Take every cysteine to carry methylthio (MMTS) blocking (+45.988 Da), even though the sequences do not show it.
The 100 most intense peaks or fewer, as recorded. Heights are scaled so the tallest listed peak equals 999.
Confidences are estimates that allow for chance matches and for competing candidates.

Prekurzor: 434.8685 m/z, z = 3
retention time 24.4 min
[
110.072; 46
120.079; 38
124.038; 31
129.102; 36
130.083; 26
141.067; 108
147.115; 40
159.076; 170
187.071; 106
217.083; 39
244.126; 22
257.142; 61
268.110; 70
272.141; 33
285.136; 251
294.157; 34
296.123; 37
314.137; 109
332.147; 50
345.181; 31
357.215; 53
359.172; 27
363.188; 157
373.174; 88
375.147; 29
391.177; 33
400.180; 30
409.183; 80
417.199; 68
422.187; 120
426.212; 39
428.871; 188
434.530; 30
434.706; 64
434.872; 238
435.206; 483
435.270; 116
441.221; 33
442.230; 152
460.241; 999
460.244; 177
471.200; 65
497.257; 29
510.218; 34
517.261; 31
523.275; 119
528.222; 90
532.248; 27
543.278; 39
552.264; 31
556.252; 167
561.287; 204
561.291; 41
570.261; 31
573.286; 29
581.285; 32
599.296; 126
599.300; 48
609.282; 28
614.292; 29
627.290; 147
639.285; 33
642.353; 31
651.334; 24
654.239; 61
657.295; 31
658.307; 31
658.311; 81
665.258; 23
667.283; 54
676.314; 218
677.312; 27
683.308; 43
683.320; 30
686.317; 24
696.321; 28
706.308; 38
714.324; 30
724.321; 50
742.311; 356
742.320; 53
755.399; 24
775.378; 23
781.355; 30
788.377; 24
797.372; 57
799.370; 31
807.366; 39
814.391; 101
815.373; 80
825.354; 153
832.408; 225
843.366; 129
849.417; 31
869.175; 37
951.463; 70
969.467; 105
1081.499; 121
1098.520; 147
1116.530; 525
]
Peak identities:
y1 147.12
y3 363.19
y4 460.24
y5 561.29
y6 676.31
y7 775.38
y8 832.41
y9 969.47
y10 1116.53
b2 187.07
b4 471.20
b5 528.22
b6 627.29
b7 742.31
b8 843.37
b8(2+) 422.19
y1-18 129.10
y2-18 244.13
y3-18 345.18
y4-18 442.23
y5-18 543.28
y5-18(2+) 272.14
y6-18 658.31
y8-18 814.39
y8-17 815.37
y9-18 951.46
y10-18 1098.52
y11-18(2+) 614.29
b6-18 609.28
b8-18 825.35
a2 159.08
a6 599.30
a7 714.32
parent-18(3+) 428.87
parent(3+) 434.87
int. DT 217.08
int. FH-28 257.14
int. FH 285.14
int. HGV 294.16
int. DTP-18 296.12
int. DTP 314.14
int. GVDT 373.17
int. HGVD 409.18
Imm-H 110.07
Imm-F 120.08
y6 iso1 677.31
Call: GEFHGVDTPTDK
Confidence in the match: 99%
Modified residues: none
Formula: C56H83N15O21
Error: -3.9 ppm
Precursor neutral mass: 1301.584 Da

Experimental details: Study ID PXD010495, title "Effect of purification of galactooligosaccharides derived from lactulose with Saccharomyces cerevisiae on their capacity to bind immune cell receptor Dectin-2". The origin of the sample is Saccharomyces cerevisiae. Digestion enzyme: trypsin. Instrument: TripleTOF 5600.